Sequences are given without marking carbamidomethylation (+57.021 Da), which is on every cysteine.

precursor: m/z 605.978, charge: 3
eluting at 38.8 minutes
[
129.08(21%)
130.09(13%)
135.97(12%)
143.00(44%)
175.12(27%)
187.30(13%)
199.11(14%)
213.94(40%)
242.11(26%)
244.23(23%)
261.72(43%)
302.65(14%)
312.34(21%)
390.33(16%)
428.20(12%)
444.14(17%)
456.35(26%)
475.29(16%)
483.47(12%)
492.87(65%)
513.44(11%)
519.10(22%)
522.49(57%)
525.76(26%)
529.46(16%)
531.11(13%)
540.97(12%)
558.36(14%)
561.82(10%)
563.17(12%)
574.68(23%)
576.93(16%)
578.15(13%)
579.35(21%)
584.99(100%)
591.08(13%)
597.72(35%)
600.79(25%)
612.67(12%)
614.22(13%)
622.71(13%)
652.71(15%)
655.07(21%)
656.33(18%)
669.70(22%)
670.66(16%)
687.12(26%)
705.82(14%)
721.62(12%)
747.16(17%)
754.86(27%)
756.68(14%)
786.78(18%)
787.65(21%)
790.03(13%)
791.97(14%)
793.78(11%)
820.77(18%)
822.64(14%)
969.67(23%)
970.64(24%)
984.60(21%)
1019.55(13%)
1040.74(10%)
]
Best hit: SGVSIKGFEGGQM[Oxidation]PLHR [99%]
Molecular formula: C78H126N24O24S | Calculated mass: 1814.9098 Da | Share of listed intensity explained: 20% | Cleavages seen: 9 of 16 | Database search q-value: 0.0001 | From protein: Large ribosomal subunit protein uL15 (rplO, A9W4S1) | Protein positions: 42-58 | Observed mass: 1814.912 Da | Residues the ladder does not order: S1-V3, S4-I5, K6-F8, P14-L15
Marked peaks: y1 175.12, y2 312.34, y4 522.49, y4^2 261.72, y8^2 456.35, y9 1040.74, y12^2 687.12, b3 244.23, b11 1019.55, b12^2 574.68

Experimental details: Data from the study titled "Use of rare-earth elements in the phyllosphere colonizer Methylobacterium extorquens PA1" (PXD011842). Sample from Methylorubrum extorquens PA1. Conditions of this sample: strain: PA1; material: bacterial cells. Proteolysis was carried out with trypsin. How were the spectra acquired? On Orbitrap Fusion, using HCD. MS2 resolution: low (0.5 m/z tolerance).